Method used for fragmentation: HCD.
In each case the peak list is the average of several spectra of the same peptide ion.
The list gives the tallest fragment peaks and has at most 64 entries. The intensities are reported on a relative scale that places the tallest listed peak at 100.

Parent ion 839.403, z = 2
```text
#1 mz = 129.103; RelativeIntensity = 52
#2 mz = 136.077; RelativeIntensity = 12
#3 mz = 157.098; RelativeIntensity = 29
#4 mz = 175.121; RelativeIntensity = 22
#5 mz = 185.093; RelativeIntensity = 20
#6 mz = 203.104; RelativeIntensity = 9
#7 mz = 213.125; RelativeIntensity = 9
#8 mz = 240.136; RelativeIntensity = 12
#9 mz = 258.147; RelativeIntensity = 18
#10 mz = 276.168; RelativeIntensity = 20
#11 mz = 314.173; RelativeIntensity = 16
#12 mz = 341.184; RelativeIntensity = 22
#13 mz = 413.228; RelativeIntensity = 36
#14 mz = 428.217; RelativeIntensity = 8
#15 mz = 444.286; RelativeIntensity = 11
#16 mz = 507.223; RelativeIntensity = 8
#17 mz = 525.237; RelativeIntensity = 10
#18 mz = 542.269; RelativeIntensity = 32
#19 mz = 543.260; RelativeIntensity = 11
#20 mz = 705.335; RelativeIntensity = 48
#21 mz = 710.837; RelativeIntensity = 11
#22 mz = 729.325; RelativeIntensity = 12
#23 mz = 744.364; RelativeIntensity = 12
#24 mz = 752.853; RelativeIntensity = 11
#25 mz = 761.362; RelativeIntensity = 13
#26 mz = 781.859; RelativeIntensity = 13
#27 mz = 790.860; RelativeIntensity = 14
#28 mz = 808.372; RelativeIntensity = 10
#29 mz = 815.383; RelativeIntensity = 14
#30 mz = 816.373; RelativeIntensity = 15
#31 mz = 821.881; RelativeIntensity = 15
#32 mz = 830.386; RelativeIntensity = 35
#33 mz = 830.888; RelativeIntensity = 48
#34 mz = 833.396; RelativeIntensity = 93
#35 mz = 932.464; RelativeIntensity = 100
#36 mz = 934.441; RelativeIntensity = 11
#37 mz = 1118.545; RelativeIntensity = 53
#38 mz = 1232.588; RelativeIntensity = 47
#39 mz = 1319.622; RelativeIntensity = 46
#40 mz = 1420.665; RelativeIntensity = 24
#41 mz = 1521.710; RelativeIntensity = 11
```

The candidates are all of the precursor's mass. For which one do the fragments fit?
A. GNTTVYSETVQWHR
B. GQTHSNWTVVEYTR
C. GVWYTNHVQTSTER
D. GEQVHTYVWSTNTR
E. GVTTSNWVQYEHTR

GVTTSNWVQYEHTR, option E. Looking at matched b and y ions, we get 1 for A, 2 for B, 5 for C, 3 for D and 16 for E.

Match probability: 0.99
Ions assigned:
a2	129.103
immonium Y	136.077
b2	157.098
y1	175.121
TT-H2O internal	185.093
TT internal	203.104
b3-H2O	240.136
b3	258.147
y2	276.168
b4-H2O	341.184
y3	413.228
b5-H2O	428.217
y4	542.269
y5	705.335
y11++	710.837
b7-NH3	729.325
y12-NH3++	752.853
y12++	761.362
y6-H2O	815.383
y6-NH3	816.373
precursor-NH3++	830.888
y6	833.396
y7	932.464
y8	1118.545
y9	1232.588
y10	1319.622
y11	1420.665
y12	1521.710